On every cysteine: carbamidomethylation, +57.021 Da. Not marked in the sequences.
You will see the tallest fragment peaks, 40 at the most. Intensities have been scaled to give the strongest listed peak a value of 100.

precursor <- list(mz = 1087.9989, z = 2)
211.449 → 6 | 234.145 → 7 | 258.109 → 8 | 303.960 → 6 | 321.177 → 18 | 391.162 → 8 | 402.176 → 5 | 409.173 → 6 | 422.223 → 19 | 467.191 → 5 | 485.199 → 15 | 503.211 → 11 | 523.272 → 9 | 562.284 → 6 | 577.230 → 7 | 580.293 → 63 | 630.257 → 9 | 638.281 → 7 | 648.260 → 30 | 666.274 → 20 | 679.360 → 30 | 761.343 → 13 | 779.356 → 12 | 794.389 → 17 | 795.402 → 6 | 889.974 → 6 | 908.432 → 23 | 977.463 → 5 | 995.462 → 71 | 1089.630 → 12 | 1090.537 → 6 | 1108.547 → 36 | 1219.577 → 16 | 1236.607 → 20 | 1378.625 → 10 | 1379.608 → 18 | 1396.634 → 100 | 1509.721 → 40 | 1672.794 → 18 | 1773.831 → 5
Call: AADSGTYICQLSNDVGTTSSK
Probability: 99%
Close rivals: none found
Precursor mass error: +1.6 ppm
Explained intensity: 90%
Organism: Mus musculus
Order not fixed by the main ion series: A1-D3, S4-G5, S20-K21
Ions assigned: 1396.634 is y13 | 995.462 is y10 | 580.293 is y6 | 1509.721 is y14 | 1108.547 is y11 | 679.360 is y7 | 648.260 is b7-H2O | 908.432 is y9 | 1236.607 is y12 | 666.274 is b7 | 422.223 is y4 | 1672.794 is y15 | 1379.608 is y13-NH3 | 321.177 is y3 | 794.389 is y8 | 1219.577 is y12-NH3 | 485.199 is b6-H2O | 761.343 is b8-H2O | 779.356 is b8 | 503.211 is b6 | 1378.625 is y13-H2O | 523.272 is y5 | 258.109 is b3 | 234.145 is y2 | 638.281 is a7 | 1090.537 is y11-H2O | 409.173 is int(SGTY) | 562.284 is y6-H2O | 1773.831 is y16

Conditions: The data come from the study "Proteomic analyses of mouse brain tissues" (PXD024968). Species of origin: Mus musculus. The sample was digested using trypsin. Instrument and fragmentation method: Q Exactive HF, HCD.